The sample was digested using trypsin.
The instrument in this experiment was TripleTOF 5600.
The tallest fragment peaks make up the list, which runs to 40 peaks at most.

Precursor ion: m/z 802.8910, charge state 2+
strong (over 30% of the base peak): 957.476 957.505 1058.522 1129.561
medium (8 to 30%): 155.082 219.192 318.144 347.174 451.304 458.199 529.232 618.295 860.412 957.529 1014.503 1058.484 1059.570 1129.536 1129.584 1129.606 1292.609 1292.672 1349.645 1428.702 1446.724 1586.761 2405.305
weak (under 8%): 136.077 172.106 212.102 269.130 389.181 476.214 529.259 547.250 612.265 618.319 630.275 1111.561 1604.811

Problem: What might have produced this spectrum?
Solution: {"TGPGYATPLEAMSGPR": "confident"}

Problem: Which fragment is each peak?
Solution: 618.295 -> y6, 860.412 -> y8 +LE, 957.476 -> y9 +P, 1129.561 -> y11 +AT, 1292.609 -> y12 +Y, 1349.645 -> y13 +G, 1446.724 -> y14 +P, 476.214 -> b5, 547.250 -> b6 +A, 1058.522 -> b11, 529.259 -> y5-H2O, 1111.561 -> y11-H2O, 1428.702 -> y14-H2O, 458.199 -> b5-H2O, 529.232 -> b6-H2O, 630.275 -> b7-H2O, 155.082 -> int(GP), 212.102 -> int(GPG), 318.144 -> int(PGY), 389.181 -> int(PGYA), 136.077 -> immonium Y

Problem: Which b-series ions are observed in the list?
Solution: b5, b6 and b11.

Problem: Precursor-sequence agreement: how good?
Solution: A theoretical m/z of 802.8905 puts the error at +0.6 ppm.

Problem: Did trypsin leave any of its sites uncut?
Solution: There are none.

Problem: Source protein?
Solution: Methanethiol oxidase (Ahy_B04g069106, A0A444ZBQ0), residues 14 to 29 (shared; other genes: 1).